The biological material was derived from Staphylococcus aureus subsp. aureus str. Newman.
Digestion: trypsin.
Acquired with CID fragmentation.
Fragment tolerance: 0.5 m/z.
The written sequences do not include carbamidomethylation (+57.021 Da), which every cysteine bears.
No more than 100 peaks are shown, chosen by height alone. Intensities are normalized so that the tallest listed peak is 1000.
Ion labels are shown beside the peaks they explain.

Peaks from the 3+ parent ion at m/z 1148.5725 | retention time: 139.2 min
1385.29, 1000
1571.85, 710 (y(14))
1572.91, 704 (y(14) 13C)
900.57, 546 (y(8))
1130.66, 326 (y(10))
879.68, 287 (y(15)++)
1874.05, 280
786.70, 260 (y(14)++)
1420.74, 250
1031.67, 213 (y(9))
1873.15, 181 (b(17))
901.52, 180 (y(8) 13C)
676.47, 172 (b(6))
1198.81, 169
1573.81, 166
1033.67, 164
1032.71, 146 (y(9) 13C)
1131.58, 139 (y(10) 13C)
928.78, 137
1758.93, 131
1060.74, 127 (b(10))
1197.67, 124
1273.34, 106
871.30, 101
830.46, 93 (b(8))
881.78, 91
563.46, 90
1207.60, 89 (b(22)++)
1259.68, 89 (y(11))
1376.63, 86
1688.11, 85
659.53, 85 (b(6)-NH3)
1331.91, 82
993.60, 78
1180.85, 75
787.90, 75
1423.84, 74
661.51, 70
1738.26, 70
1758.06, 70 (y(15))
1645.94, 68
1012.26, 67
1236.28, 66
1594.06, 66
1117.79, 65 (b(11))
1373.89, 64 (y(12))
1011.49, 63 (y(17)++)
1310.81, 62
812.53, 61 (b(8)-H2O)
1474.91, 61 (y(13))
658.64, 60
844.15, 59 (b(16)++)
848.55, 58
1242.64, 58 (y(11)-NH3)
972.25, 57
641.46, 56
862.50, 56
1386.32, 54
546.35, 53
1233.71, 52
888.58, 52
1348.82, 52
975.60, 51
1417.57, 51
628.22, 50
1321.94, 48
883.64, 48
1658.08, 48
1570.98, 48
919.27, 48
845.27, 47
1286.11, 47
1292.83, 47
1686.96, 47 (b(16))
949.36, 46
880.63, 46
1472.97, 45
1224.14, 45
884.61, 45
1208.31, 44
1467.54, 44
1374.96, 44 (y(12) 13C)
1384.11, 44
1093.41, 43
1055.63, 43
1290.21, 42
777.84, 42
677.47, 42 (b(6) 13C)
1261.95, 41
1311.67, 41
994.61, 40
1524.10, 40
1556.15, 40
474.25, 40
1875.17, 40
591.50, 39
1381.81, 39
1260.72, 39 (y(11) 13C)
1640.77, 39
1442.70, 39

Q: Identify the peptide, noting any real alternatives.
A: IK[+8.0142]NQLAPGTEGGFTTYWPTNEVMPIFDAAMK[+8.0142]
Certainty: almost certain, 99%

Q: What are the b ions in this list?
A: b6, b8, b10, b11, b16, b17 and b22.

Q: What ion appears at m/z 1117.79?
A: The peak at m/z 1117.79 belongs to b(11), i.e. the first 11 residues (IKNQLAPGTEG), charge 1+.

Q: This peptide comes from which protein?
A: Aconitate hydratase A (acnA, P63433), residues 735 to 765.

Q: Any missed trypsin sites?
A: Zero missed sites.